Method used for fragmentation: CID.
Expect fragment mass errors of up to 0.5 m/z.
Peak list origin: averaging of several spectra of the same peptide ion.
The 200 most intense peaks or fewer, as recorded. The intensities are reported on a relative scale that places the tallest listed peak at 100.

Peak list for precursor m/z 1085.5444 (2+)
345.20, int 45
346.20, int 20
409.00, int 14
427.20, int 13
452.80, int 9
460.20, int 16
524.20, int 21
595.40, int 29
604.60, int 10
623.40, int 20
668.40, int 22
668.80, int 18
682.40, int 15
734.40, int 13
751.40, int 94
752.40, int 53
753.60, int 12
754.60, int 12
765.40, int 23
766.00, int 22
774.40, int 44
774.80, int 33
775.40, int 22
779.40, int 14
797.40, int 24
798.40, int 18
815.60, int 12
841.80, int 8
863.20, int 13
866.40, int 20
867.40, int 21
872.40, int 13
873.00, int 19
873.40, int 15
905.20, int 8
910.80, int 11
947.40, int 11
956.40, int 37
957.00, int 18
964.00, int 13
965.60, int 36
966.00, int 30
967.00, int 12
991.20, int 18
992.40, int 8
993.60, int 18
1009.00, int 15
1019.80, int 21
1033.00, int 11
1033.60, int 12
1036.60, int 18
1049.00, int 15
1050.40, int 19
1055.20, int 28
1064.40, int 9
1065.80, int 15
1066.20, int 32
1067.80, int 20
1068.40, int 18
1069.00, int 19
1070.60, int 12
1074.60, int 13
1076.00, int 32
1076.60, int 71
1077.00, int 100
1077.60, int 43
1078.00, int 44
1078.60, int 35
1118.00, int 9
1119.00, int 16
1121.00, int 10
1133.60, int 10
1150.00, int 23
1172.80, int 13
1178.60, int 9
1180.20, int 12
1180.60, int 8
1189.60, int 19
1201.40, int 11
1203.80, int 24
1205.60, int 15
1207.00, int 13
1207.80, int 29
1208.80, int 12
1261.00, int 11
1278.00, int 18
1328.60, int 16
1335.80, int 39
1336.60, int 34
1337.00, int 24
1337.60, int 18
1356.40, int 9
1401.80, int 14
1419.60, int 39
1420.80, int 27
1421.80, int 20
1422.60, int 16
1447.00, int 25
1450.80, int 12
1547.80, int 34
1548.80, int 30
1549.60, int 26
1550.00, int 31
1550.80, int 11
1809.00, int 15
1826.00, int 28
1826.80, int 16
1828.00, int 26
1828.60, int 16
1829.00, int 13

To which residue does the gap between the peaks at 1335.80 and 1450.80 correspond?
The spacing of 115.00 matches aspartate (D), whose residue mass is 115.03.

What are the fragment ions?
y3 = 345.20, b3 = 427.20, y4 = 460.20, b4 = 524.20, a5 or y10-H2O 2+ = 595.40, y5 or b5 = 623.40, y11 2+ = 668.40, y6-NH3 = 734.40, y6 = 751.40, y6 isotope = 752.40, y13 2+ or b13 2+ = 774.40, y7 = 866.40, y8 = 965.60, b9-H2O = 1074.60, parent-H2O 2+ = 1077.00, y9 = 1078.60, y10-H2O = 1189.60, b10 = 1205.60, y10 = 1207.80, y10 isotope = 1208.80, y11 = 1335.80, b12 = 1419.60, y12 = 1450.80, y13 = 1547.80, y13 isotope = 1548.80, b15 = 1826.00, b15 isotope = 1826.80

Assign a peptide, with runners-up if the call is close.
Q[Gln->pyro-Glu]EWPVPDKELVDKYDGLR (firm, 99%)

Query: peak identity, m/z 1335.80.
The peak at m/z 1335.80 is the ion y11, which here means the last 11 residues (KELVDKYDGLR), charge 1+.

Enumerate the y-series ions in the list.
y3, y4, y6, y7, y8, y9, y10, y11, y12 and y13.

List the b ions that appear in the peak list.
b3, b4, b10, b12 and b15.